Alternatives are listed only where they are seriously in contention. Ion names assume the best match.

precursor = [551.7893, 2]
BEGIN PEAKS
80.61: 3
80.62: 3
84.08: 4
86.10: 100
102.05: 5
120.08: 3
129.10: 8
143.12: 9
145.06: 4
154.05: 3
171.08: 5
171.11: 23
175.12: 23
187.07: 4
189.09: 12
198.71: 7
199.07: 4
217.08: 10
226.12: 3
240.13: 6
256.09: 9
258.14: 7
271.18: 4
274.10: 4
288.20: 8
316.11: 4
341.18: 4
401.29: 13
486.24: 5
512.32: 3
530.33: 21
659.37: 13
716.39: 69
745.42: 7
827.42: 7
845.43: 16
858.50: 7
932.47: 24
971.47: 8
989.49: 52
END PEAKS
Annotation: imm L/I (86.10) | imm E (102.05) | a2 (143.12) | int(GS) (145.06) | b2 (171.11) | y1 (175.12) | int(EG) (187.07) | int(SE-CO) (189.09) | int(SE-H2O) (199.07) | int(SE) (217.08) | b3-H2O (240.13) | int(GSE-H2O) (256.09) | b3 (258.14) | y2-NH3 (271.18) | int(GSE) (274.10) | y2 (288.20) | int(EGE) (316.11) | y3 (401.29) | y9-H2O++ (486.24) | y4-H2O (512.32) | y4 (530.33) | y5 (659.37) | y6 (716.39) | y7-H2O (827.42) | y7 (845.43) | y8 (932.47) | y9-H2O (971.47) | y9 (989.49)
First choice: LGSEGEELIR
How sure: 0.99
Modified residues: none | Formula: C46H79N13O18 | Theoretical neutral mass: 1101.5666 Da | Explained intensity: 89% | Cleavages seen: 9 of 9 | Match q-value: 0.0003 | Taxon: Bos taurus | Precursor neutral mass: 1101.564 Da | Residues whose order the peaks leave open: none

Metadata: The sample originates from Bos taurus. Sample details: strain: TBL20 (BL20 infected with Theileria annulata Hissar); material: extracellular vesicles from culture supernatant; treatment: Theileria annulata infection; time: 12 hours conditioning; medium: RPMI with 20% EV-depleted fetal calf serum; extract: ultracentrifugation EV pellet, tryptic digest. Peptides were generated by digestion with trypsin. The data come from Q Exactive.